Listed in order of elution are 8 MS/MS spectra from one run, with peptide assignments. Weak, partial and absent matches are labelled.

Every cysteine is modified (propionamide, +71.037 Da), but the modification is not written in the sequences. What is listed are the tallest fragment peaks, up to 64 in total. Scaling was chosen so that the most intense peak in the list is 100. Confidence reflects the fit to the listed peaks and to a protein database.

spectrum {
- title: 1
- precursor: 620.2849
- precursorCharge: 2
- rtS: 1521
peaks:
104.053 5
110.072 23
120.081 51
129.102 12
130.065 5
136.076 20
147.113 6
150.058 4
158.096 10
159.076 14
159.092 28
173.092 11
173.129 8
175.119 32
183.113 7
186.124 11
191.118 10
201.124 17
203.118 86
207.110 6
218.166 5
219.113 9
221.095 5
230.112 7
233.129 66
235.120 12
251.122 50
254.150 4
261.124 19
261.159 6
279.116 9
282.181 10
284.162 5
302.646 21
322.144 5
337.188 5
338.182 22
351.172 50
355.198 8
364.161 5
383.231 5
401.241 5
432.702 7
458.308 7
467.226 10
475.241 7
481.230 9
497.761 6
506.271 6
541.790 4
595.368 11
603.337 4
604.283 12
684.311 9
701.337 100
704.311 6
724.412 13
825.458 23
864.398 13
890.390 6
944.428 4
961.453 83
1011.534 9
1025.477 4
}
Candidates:
- FMPYPHEYR: very strong
Labelled peaks: 104.053 = Imm-M, 110.072 = Imm-H, 120.081 = Imm-F, 136.076 = Imm-Y, 175.119 = y1, 233.129 = PY-CO internal, 235.120 = PH internal, 251.122 = a2, 261.124 = PY internal, 279.116 = b2, 302.646 = y4²⁺, 338.182 = y2, 351.172 = y5²⁺, 364.161 = PHE internal, 432.702 = y6²⁺, 467.226 = y3, 481.230 = y7²⁺, 604.283 = y4, 684.311 = y5-NH3, 701.337 = y5, 864.398 = y6, 944.428 = y7-NH3, 961.453 = y7

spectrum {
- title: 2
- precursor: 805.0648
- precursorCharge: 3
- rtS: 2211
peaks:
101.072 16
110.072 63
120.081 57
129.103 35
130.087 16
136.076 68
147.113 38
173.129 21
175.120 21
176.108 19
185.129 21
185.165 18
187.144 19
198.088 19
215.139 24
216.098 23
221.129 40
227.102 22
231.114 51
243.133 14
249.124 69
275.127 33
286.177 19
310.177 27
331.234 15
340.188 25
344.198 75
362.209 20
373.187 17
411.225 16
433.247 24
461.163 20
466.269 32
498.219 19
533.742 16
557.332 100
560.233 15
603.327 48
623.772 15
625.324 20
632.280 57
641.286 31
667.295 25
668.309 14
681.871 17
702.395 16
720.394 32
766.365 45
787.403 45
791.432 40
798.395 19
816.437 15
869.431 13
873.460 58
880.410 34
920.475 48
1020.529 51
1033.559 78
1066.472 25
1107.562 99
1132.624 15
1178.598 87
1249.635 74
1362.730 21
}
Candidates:
- HHQTYVNN(+0.98)ANTVLEAYPELAK: strong
- HHQTYVN(+0.98)NANTVLEAYPELAK: very weak
Labelled peaks for the leading candidate: 101.072 = Imm-Q, 110.072 = Imm-H, 129.103 = y1-H2O, 130.087 = y1-NH3, 136.076 = Imm-Y, 147.113 = y1, 275.127 = b2, 331.234 = y3, 340.188 = PEL internal, 411.225 = PELA internal, 498.219 = b8²⁺, 533.742 = b9²⁺, 557.332 = y5, 632.280 = b11-H2O²⁺, 641.286 = b11²⁺, 667.295 = b5, 720.394 = y6, 766.365 = b6, 791.432 = y7, 880.410 = b7, 920.475 = y8, 1033.559 = y9, 1066.472 = b9, 1132.624 = y10

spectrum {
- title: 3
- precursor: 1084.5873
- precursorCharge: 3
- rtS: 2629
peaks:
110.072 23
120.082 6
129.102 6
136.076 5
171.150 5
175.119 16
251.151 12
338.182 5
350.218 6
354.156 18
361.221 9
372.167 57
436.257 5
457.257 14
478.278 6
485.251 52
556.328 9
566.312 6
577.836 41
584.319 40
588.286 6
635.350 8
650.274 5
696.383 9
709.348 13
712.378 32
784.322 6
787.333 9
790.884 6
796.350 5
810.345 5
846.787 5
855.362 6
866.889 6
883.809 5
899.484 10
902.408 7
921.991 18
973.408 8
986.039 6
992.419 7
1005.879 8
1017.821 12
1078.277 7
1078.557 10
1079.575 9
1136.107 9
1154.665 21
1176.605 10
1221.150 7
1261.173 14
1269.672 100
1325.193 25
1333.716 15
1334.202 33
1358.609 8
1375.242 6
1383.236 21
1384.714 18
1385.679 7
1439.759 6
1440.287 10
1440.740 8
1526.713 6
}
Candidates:
- FSHLVQPGLNWKPTFIDDVRPVNVESVR as its M+2 isotope: very strong
Labelled peaks: 110.072 = Imm-H, 120.082 = Imm-F, 175.119 = y1, 251.151 = HL internal, 338.182 = SHL internal, 350.218 = HLV internal, 354.156 = b3-H2O, 361.221 = y3, 372.167 = b3, 457.257 = a4, 478.278 = HLVQ internal, 485.251 = b4, 556.328 = a5, 566.312 = b5-H2O, 577.836 = y10²⁺, 584.319 = b5, 635.350 = y11²⁺, 696.383 = PGLNWK internal, 712.378 = b6, 921.991 = y16²⁺, 986.039 = y17²⁺, 1005.879 = y26³⁺, 1136.107 = y19²⁺, 1154.665 = y10, 1221.150 = y21²⁺, 1261.173 = y22-NH3²⁺, 1325.193 = y23-NH3²⁺, 1333.716 = y23²⁺, 1383.236 = y24²⁺, 1384.714 = y12

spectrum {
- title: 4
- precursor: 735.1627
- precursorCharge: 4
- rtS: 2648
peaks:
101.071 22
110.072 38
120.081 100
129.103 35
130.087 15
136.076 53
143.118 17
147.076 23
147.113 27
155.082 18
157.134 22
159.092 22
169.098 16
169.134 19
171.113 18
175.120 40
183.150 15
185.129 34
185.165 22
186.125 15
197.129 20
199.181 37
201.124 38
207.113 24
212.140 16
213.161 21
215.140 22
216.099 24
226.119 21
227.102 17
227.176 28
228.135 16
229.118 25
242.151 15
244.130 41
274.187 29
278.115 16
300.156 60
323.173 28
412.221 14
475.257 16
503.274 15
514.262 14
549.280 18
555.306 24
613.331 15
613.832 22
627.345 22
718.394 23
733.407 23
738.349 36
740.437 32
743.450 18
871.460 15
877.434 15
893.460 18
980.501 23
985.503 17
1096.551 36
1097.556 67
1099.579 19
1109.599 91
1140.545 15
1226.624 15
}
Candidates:
- LIAGSGQLPPQLAGPVSQIPADTQISHLK as its M+1 isotope: weak
Labelled peaks: 101.071 = Imm-Q, 110.072 = Imm-H, 129.103 = y1-H2O, 130.087 = y1-NH3, 147.113 = y1, 199.181 = a2, 227.176 = b2, 555.306 = y10²⁺, 627.345 = b7, 740.437 = b8, 1109.599 = y10

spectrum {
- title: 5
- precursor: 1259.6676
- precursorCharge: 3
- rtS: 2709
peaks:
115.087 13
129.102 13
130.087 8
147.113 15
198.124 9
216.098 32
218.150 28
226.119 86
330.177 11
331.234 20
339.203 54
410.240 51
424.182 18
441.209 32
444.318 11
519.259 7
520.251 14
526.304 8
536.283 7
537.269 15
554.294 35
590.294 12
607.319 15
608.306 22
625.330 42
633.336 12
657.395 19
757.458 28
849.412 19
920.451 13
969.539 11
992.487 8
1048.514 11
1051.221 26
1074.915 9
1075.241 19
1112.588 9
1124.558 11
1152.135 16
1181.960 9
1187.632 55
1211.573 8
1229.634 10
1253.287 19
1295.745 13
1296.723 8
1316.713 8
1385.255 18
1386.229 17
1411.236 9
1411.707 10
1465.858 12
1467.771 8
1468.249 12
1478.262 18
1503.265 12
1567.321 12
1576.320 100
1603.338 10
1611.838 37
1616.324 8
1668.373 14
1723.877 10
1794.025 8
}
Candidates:
- TNPQLAPVGEHITDAQYFGTGLGIAVRPDNQALLAK as its M+1 isotope: strong
Labelled peaks: 129.102 = y1-H2O, 130.087 = y1-NH3, 147.113 = y1, 198.124 = PQ-CO internal, 216.098 = b2, 218.150 = y2, 226.119 = PQ internal, 331.234 = y3, 339.203 = PQL internal, 410.240 = PQLA internal, 424.182 = b4-NH3, 441.209 = b4, 444.318 = y4, 520.251 = PVGEH internal, 536.283 = b5-H2O, 537.269 = b5-NH3, 554.294 = b5, 607.319 = b6-H2O, 608.306 = b6-NH3, 625.330 = b6, 633.336 = PVGEHI internal, 757.458 = y7, 969.539 = y9, 1152.135 = y22²⁺, 1187.632 = y34³⁺, 1295.745 = y12, 1316.713 = y25²⁺, 1465.858 = y14, 1478.262 = y28²⁺, 1567.321 = y30-H2O²⁺, 1576.320 = y30²⁺, 1603.338 = y31-NH3²⁺, 1611.838 = y31²⁺, 1794.025 = y18

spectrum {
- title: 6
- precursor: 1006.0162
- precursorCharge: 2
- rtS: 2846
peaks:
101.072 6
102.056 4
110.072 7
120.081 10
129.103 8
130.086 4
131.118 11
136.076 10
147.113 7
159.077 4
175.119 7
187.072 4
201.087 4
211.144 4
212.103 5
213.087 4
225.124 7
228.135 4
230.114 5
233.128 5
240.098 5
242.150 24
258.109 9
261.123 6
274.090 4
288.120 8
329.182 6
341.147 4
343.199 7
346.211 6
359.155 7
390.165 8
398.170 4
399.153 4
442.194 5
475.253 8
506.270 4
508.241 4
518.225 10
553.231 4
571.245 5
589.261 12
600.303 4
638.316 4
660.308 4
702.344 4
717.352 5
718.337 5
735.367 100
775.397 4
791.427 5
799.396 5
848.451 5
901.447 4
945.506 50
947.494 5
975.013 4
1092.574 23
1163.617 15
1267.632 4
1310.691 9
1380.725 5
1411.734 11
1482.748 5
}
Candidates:
- LQTGEATFAFPIPYEQAK: very strong
Labelled peaks: 101.072 = Imm-Q, 102.056 = Imm-E, 120.081 = Imm-F, 129.103 = y1-H2O, 130.086 = y1-NH3, 136.076 = Imm-Y, 147.113 = y1, 159.077 = TG internal, 187.072 = GE internal, 201.087 = EA internal, 211.144 = PI internal, 212.103 = QT-H2O internal, 225.124 = b2-NH3, 230.114 = QT internal, 233.128 = PY-CO internal, 240.098 = EQ-H2O internal, 242.150 = b2, 258.109 = EQ internal, 261.123 = PY internal, 288.120 = TGE internal, 329.182 = y3-NH3, 343.199 = b3, 346.211 = y3, 359.155 = TGEA internal, 390.165 = PYE internal, 475.253 = y4, 518.225 = PYEQ internal, 589.261 = PYEQA internal, 600.303 = b6, 638.316 = y5, 717.352 = y6-H2O, 718.337 = y6-NH3, 735.367 = y6, 848.451 = y7, 901.447 = b9-H2O, 945.506 = y8, 1092.574 = y9, 1163.617 = y10, 1310.691 = y11, 1411.734 = y12, 1482.748 = y13

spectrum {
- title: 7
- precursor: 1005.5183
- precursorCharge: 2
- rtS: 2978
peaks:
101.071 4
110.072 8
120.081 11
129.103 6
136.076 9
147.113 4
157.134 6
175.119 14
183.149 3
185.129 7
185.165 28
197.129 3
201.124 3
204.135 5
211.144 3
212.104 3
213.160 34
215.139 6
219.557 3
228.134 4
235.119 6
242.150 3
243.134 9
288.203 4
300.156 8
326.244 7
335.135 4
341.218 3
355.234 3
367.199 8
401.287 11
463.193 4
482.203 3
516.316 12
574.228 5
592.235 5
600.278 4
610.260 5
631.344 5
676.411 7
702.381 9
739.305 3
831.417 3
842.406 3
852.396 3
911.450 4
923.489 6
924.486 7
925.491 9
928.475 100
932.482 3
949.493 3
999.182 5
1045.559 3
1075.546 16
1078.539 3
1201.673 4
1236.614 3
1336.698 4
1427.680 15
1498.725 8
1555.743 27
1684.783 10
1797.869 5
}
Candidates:
- LVLEGAN(-17.03)GPTFPEADDILR: moderate
Labelled peaks: 120.081 = Imm-F, 175.119 = y1, 185.165 = a2, 213.160 = b2, 215.139 = LE-CO internal, 243.134 = LE internal, 288.203 = y2, 300.156 = LEG internal, 326.244 = b3, 401.287 = y3, 516.316 = y4, 631.344 = y5, 702.381 = y6, 831.417 = y7, 911.450 = y8-NH3, 928.475 = y8, 1075.546 = y9, 1427.680 = y13, 1498.725 = y14, 1555.743 = y15, 1684.783 = y16, 1797.869 = y17

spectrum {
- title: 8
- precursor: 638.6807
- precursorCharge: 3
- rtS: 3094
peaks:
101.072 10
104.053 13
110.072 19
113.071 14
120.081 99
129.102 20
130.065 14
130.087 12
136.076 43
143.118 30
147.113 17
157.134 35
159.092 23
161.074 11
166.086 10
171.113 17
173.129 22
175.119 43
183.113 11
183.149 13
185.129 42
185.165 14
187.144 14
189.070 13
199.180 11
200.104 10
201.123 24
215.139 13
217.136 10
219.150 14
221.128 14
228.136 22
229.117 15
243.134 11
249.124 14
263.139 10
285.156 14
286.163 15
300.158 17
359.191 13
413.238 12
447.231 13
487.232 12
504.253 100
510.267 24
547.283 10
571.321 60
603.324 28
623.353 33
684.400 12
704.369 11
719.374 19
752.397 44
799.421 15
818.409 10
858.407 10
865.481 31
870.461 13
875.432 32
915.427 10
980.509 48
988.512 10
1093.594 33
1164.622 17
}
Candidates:
- GMIGGAVIGGLLGNTVGGGTGR: strong
Labelled peaks: 104.053 = Imm-M, 161.074 = a2, 175.119 = y1, 189.070 = b2, 228.136 = IGG internal, 285.156 = LGN internal, 447.231 = y5, 487.232 = b6, 504.253 = y6, 603.324 = y7, 704.369 = y8, 818.409 = y9, 858.407 = y10-NH3, 875.432 = y10, 988.512 = y11

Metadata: The protein sample was treated with trypsin for digestion. Measured on Q Exactive.